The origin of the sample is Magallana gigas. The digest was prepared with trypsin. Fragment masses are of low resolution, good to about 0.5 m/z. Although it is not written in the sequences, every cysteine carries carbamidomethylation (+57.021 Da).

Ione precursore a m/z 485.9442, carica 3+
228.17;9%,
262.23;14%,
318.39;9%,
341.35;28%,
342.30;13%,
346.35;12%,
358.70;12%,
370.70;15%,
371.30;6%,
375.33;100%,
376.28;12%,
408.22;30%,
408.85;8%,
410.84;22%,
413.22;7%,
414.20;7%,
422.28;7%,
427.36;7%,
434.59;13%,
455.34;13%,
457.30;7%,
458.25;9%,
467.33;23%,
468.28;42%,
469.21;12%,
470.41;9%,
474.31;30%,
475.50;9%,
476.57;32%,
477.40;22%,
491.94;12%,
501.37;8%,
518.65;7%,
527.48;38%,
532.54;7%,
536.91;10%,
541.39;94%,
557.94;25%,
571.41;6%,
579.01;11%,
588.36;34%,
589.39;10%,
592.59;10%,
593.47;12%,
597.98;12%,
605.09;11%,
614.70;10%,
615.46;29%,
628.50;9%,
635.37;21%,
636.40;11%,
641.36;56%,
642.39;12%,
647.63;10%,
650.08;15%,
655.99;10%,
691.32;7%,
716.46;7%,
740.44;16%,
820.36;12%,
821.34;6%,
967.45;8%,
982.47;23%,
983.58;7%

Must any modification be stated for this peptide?
No, none to report.

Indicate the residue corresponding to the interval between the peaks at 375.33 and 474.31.
They sit 98.98 apart, and that matches valine (V) (residue mass 99.07).

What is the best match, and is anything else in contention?
1) LLDIGEVQNVISR - 0.99

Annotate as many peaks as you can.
{"y2": 262.23, "y6^2": 358.70, "b7^2": 370.70, "y3": 375.33, "y3 M+1": 376.28, "y7^2": 408.22, "a4": 427.36, "b4": 455.34, "y4-17": 457.30, "y4": 474.31, "y4 M+1": 475.50, "b9^2": 491.94, "y9^2": 501.37, "b10-18^2": 532.54, "b10^2": 541.39, "y10^2": 557.94, "y5-17": 571.41, "y5": 588.36, "y5 M+1": 589.39, "b11^2": 597.98, "y11^2": 615.46, "b6 or b12^2": 641.36, "y6": 716.46, "b7": 740.44, "b9": 982.47}

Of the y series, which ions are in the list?
y2, y3, y4, y5, y6, y7, y9, y10 and y11.

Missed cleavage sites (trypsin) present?
None were missed.

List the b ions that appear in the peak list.
b4, b7, b9, b10 and b11.

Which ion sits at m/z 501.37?
That's y9^2 at m/z 501.37, in other words the last 9 residues (GEVQNVISR), charge 2+.